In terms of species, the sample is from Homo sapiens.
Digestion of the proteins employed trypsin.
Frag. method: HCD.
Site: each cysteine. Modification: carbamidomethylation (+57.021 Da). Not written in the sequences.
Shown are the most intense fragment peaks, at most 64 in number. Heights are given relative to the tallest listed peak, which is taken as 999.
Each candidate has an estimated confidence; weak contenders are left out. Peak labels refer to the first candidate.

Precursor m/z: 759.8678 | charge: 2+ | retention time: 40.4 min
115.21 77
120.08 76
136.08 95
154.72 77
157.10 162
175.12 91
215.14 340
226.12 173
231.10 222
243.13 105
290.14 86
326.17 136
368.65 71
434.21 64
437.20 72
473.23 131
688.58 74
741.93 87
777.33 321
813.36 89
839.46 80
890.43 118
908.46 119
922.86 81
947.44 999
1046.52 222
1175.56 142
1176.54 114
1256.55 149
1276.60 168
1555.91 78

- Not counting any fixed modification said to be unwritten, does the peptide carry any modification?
  Nope.

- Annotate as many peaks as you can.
  175.12 -> y_1, 290.14 -> y_2, 777.33 -> y_6, 890.43 -> y_7, 947.44 -> y_8, 1046.52 -> y_9, 1175.56 -> y_10, 1276.60 -> y_11, 243.13 -> b_2, 473.23 -> b_4, 437.20 -> y_7-NH3^2, 326.17 -> b_3-H2O, 215.14 -> a_2, 157.10 -> int(VG), 231.10 -> int(TE)

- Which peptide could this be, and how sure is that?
  EITEVGLCQAQDR [almost certain, 99%]

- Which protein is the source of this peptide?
  Polyunsaturated fatty acid lipoxygenase ALOX12 (ALOX12, P18054), residues 501 to 513.

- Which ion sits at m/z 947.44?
  The peak at m/z 947.44 is y_8: the last 8 residues (GLCQAQDR), charge 1+.

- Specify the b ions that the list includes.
  b2 and b4.

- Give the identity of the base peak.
  Assignment for m/z 947.44: y_8, i.e. the last 8 residues (GLCQAQDR), charge 1+.